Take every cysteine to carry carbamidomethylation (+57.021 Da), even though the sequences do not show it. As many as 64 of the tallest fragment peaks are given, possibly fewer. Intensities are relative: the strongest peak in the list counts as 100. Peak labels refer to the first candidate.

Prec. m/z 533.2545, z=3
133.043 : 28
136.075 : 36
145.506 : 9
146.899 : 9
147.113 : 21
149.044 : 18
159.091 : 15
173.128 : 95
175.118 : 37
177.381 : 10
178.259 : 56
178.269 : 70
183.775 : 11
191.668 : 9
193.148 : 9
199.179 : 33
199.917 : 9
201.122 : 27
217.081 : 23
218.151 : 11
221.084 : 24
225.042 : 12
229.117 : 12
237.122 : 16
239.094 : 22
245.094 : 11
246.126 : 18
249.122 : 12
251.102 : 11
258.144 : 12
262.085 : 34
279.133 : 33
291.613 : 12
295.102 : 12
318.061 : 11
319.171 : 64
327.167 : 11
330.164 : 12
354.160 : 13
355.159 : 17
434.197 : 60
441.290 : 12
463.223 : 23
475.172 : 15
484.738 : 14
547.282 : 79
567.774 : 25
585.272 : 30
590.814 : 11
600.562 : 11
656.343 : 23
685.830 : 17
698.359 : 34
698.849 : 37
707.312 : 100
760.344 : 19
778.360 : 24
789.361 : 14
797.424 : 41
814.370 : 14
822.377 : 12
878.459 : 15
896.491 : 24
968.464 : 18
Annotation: 175.118: y1 +R, 319.171: y3 +GS, 434.197: y4 +D, 547.282: y5 +L, 707.312: y6 +C, 354.160: y6^2, 258.144: b2 +EK, 778.360: b6, 355.159: b3-18, 760.344: b6-18, 133.043: C(cam) immonium, 136.075: Y immonium
Possible identities: {"EKDYELLCLDGSR": "confident"}
Calculated mass: 1596.7454 Da | Error: -2.3 ppm | Share of listed intensity explained: 31% | Backbone bonds with an ion: 7 of 12 | Observed mass: 1596.742 Da | Order not shown by the fragments: E1-K2, D3-L6, G11-S12

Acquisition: Experimental condition: organism: Papio (baboon). Proteins were cut into peptides with trypsin. Run on Orbitrap Fusion Lumos, fragmented with HCD.